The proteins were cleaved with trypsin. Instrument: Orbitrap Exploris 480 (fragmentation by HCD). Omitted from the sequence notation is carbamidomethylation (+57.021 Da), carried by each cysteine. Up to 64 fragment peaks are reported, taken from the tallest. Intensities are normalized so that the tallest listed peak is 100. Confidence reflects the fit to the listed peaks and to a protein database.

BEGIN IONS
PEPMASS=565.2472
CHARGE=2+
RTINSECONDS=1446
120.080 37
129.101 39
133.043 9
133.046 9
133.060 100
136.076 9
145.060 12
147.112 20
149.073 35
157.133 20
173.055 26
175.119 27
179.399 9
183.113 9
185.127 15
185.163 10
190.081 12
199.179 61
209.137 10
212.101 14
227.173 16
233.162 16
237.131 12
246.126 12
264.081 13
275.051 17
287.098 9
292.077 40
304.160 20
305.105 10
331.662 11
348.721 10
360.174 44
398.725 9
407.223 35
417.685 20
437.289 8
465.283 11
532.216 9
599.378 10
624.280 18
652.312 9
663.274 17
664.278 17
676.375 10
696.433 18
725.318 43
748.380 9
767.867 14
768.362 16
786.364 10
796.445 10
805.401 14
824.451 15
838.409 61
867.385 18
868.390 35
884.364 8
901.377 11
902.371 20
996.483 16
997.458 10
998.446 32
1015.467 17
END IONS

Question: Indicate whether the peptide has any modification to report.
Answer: No modifications to list.

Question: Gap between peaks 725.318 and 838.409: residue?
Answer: A gap of 113.091 fits leucine or isoleucine (L/I), residue mass 113.084.

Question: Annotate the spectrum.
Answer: y7 at 838.409 | y6 at 725.318 | b2 at 292.077 | y1-H2O at 129.101 | y3 at 407.223 | y8 at 998.446 | y1 at 147.112 | y5 at 624.280 | a2 at 264.081 | imm(Y) at 136.076 | imm(C(cam)) at 133.043

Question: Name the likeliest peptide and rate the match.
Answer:
1) MCLTGCPYK (confidence 0.99)

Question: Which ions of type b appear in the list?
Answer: b2.

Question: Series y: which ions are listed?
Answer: y1, y3, y5, y6, y7 and y8.

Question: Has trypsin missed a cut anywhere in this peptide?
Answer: Missed sites: 0.

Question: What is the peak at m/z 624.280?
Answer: The signal at m/z 624.280 corresponds to y5, namely the last 5 residues (GCPYK), charge 1+.